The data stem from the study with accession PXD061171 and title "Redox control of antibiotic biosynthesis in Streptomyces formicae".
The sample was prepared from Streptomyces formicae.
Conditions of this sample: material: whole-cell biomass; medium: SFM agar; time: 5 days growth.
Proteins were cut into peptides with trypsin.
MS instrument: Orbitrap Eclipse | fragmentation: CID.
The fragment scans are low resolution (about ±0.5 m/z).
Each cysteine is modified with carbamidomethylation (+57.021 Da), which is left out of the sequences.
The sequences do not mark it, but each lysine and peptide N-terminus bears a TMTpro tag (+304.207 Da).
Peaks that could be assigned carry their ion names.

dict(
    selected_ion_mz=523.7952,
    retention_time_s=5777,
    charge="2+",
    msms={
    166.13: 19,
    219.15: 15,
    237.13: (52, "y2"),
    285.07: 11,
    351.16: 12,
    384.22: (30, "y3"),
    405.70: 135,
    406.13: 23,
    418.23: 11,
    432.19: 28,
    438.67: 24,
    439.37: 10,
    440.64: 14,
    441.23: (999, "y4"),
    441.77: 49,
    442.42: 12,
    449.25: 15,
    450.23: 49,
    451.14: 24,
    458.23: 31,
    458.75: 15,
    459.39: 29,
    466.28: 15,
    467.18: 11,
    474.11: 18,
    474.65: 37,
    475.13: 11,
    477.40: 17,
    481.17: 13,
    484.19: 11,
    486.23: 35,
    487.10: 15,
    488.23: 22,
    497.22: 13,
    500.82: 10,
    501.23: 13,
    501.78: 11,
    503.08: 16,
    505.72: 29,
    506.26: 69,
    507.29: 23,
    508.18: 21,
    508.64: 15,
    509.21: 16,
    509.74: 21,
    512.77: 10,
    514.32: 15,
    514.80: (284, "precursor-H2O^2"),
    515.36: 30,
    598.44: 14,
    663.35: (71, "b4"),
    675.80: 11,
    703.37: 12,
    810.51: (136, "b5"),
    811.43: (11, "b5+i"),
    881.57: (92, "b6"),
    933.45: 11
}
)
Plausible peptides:
* SLTGFAF	95%
Mods: only the fixed ones
Molecular formula: C44[13C]7H76N8[15N]2O13
Theoretical neutral mass: 1045.5769 Da
Explained intensity: 61%
Bonds covered: 4 of 6
Protein: Salicylate hydroxylase (KY5_7511, A0A291QLF0)
Location: 186-192
Organism: Streptomyces formicae
Measured neutral mass: 1045.576 Da
Termini: one end was not made by the enzyme
Stretches of unproven order: S1-T3